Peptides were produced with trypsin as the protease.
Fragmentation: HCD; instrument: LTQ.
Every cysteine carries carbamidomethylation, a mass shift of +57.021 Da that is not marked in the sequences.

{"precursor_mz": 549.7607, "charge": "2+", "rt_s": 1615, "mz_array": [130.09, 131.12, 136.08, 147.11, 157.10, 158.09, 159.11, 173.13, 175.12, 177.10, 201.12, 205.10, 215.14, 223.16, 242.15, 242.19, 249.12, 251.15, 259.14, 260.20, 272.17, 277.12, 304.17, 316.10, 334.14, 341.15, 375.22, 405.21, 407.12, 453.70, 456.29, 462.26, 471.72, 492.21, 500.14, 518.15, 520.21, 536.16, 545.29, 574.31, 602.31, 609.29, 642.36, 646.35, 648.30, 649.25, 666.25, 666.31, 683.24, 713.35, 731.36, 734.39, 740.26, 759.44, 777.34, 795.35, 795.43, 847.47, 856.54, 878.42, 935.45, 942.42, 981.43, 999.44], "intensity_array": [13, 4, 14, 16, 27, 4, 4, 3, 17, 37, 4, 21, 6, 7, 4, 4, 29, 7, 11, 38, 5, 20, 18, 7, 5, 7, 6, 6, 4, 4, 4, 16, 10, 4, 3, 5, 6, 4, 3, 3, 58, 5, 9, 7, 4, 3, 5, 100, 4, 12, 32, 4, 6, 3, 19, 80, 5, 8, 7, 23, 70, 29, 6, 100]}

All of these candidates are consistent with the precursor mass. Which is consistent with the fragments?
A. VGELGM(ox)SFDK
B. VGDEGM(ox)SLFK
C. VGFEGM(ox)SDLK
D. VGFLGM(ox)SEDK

The answer is C.

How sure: confident
Assignments:
147.11,y1
260.20,y2
375.22,y3
462.26,y4
609.29,y5
666.31,y6
795.35,y7
942.42,y8
471.72,y8^2
999.44,y9
157.10,b2
304.17,b3
130.09,y1-NH3
242.19,y2-H2O
545.29,y5-CH4SO
602.31,y6-CH4SO
648.30,y6-H2O
731.36,y7-CH4SO
777.34,y7-H2O
878.42,y8-CH4SO
935.45,y9-CH4SO
981.43,y9-H2O
177.10,internal-GF-CO
205.10,internal-GF
249.12,internal-FE-CO
277.12,internal-FE
334.14,internal-GFE
407.12,internal-GM(ox)SD